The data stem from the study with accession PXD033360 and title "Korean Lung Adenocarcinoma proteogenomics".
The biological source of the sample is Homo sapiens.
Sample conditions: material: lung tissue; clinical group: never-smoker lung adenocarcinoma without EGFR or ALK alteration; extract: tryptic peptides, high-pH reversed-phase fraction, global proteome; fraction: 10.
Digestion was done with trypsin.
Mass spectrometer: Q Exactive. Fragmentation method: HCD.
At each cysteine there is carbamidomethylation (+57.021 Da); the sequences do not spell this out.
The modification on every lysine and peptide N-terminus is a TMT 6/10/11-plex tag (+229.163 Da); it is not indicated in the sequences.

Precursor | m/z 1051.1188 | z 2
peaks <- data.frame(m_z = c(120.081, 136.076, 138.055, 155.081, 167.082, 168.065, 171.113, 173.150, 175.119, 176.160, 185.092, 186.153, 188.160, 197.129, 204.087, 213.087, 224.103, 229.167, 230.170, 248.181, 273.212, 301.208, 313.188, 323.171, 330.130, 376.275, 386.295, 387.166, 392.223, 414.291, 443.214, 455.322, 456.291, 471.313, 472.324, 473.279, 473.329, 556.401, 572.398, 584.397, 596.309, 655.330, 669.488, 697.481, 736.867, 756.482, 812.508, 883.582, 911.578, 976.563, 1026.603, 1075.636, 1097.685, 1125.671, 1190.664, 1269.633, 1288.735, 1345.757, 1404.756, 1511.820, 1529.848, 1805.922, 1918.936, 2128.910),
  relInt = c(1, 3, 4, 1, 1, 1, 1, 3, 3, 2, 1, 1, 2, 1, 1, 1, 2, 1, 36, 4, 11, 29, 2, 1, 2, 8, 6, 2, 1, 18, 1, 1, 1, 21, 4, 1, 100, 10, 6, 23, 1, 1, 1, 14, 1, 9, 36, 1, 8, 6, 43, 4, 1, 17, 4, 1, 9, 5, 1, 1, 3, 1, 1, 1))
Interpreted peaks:
136.08 immonium Y
155.08 internal GP
167.08 internal PS-18
171.11 internal IG
185.09 internal PS
197.13 internal VP
230.17 whole tag
273.21 a1
301.21 b1
330.13 internal DVD
376.28 y1
386.30 a2
414.29 b2
443.21 internal LDVD
471.31 b3
473.33 y2
556.40 a4
572.40 y3
584.40 b4
669.49 a5
697.48 b5
756.48 y5
812.51 b6
883.58 a7
911.58 b7
976.56 y7
1026.60 b8
1075.64 y8
1125.67 b9
1190.66 y9
1288.74 b10
1345.76 b11
1404.76 y11
1511.82 b13-18
1529.85 b13
Proposed peptide: AIGLLDVDVYGPSVPK [99%]
Mods: only the fixed ones; Theoretical neutral mass: 2100.2236 Da; Precursor mass error: -0.3 ppm; Matched intensity: 90%; Cleavages seen: 14 of 15; From protein: Iron-sulfur cluster transfer protein NUBPL (NUBPL, Q8TB37); Observed mass: 2100.223 Da; Order not shown by the fragments: P12-S13